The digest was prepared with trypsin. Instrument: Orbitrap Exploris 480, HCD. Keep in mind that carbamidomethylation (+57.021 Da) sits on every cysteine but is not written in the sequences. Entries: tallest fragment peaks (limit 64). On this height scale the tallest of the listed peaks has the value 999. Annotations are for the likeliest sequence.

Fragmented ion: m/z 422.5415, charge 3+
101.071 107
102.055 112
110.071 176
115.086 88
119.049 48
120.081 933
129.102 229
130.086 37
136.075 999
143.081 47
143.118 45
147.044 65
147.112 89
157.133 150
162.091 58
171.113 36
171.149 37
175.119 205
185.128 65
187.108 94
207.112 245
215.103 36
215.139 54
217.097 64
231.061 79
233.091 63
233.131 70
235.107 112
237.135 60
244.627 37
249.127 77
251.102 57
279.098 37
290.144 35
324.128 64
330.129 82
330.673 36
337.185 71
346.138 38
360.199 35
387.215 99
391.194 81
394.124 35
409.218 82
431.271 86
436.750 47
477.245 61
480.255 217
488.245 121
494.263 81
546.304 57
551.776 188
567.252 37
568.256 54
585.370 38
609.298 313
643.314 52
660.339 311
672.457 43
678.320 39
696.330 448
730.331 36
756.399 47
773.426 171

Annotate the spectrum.
  101.071 immonium Q
  129.102 y1-H2O
  130.086 y1-NH3
  136.075 immonium Y
  147.112 y1
  251.102 a2
  279.098 b2
  330.129 DDV internal
  330.673 y5(2+)
  387.215 y6(2+)
  394.124 b3
  431.271 y3
  436.750 y7(2+)
  494.263 y8(2+)
  551.776 y9(2+)
  643.314 y5-NH3
  660.339 y5
  756.399 y6-NH3
  773.426 y6

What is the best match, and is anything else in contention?
YDDVLNDQRK (0.99)